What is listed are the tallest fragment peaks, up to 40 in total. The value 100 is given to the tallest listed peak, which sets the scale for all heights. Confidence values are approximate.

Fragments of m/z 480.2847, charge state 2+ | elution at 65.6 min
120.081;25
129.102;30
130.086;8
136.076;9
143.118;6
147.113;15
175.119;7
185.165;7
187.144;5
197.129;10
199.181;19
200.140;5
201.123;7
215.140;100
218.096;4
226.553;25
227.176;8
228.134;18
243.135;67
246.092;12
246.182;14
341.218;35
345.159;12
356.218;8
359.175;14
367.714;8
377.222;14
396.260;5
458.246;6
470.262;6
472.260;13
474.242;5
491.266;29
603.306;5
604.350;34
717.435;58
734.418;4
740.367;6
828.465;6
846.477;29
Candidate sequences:
#1 LEIINMVK (0.99)
Modified residues: none | Molecular formula: C43H78N10O12S | Monoisotopic mass: 958.5521 Da | Precursor mass error: +2.8 ppm | Explained intensity: 81% | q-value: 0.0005 | Protein match: NADH:ubiquinone oxidoreductase, NADH-binding (51 kD) subunit (Ferpe_0861, H9UBT2) | Taxon: Fervidobacterium pennivorans | Measured neutral mass: 958.555 Da
Ions assigned:
- 129.102: y1-H2O
- 130.086: y1-NH3
- 147.113: y1
- 199.181: internal II-CO
- 200.140: internal IN-CO
- 215.140: a2
- 218.096: internal NM-CO
- 227.176: internal II
- 228.134: internal IN
- 243.135: b2
- 246.092: internal NM
- 246.182: y2
- 341.218: internal IIN
- 345.159: internal NMV
- 356.218: b3
- 359.175: internal INM
- 377.222: y3
- 458.246: internal INMV
- 470.262: internal EIIN
- 472.260: internal IINM
- 474.242: y4-NH3
- 491.266: y4
- 604.350: y5
- 717.435: y6
- 828.465: y7-H2O
- 846.477: y7

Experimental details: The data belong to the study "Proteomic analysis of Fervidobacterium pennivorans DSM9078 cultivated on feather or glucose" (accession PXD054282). Organism: Fervidobacterium pennivorans DSM 9078. Sample conditions: strain: DSM 9078; genome: CP003260. The digesting enzyme was trypsin. MS/MS acquired on Orbitrap Exploris 480.